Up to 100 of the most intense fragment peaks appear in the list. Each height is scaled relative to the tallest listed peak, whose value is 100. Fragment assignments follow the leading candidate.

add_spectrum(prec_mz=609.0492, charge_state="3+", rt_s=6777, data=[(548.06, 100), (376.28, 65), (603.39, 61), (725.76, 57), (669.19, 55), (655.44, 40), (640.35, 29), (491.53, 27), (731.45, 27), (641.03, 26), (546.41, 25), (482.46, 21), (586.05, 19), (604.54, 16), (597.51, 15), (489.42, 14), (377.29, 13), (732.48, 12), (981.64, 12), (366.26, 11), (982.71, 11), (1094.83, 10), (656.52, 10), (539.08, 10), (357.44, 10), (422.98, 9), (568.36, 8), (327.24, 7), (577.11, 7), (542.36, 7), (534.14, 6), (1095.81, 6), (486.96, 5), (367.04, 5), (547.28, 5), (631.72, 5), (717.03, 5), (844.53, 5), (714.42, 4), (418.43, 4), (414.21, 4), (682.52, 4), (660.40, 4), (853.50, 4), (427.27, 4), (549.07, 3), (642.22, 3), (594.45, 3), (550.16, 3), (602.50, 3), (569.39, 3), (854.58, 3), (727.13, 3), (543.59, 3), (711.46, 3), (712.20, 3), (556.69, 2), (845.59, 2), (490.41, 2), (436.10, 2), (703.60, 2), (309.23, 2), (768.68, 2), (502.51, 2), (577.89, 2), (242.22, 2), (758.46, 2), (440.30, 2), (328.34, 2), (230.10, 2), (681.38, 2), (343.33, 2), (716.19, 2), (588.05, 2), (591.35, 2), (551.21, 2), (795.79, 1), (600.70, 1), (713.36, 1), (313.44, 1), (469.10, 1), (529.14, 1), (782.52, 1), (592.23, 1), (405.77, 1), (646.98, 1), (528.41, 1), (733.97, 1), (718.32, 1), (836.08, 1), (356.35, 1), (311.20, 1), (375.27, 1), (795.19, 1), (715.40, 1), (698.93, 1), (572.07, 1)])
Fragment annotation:
376.28  y1 +K[TMT6plex]
489.42  y2 +L
546.41  y3 +G
603.39  y4 +G
731.45  y5 +Q
366.26  y5++
844.53  y6 +I
422.98  y6++
486.96  y7++ +Q
586.05  y9++ +PT
414.21  b2 +[TMT6plex]-IA
542.36  b3 +Q
655.44  b4 +L
853.50  b6 +PT
427.27  b6++
981.64  b7 +Q
491.53  b7++
1094.83  b8 +I
548.06  b8++
640.35  b10++ +QG
669.19  b11++ +G
725.76  b12++ +L
714.42  y5-NH3
482.46  b7-H2O++
539.08  b8-H2O++
377.29  y1 iso1
490.41  y2 iso1
547.28  y3 iso1
604.54  y4 iso1
656.52  b4 iso1
715.40  y5-NH3 iso1
732.48  y5 iso1
845.59  y6 iso1
1095.81  b8 iso1
Candidates:
1) [TMT6plex]-IAQLPTQIQGGLK[TMT6plex] | 99%
Mods: a TMT 6/10/11-plex tag on the N-terminus and a TMT 6/10/11-plex tag on K13; Calculated monoisotopic mass: 1824.1239 Da; Share of listed intensity explained: 77%; Bonds covered: 10 of 12; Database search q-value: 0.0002; Protein: Peptidyl-prolyl cis-trans isomerase (PAPYR_2997, A0ABQ8UTS2); Position in protein: 139-151; Organism: Paratrimastix pyriformis; Stretches of unproven order: I1-A2, P5-T6

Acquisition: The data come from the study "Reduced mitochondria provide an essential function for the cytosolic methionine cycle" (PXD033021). The material is from Paratrimastix pyriformis. Conditions of this sample: material: cells; tmt channels: differential centrifugation subcellular fractions (LOPIT). Enzyme: trypsin. Mass spectrometer: Orbitrap Fusion. Fragmentation method: CID. Low-resolution MS/MS; allow 0.5 m/z on fragment masses.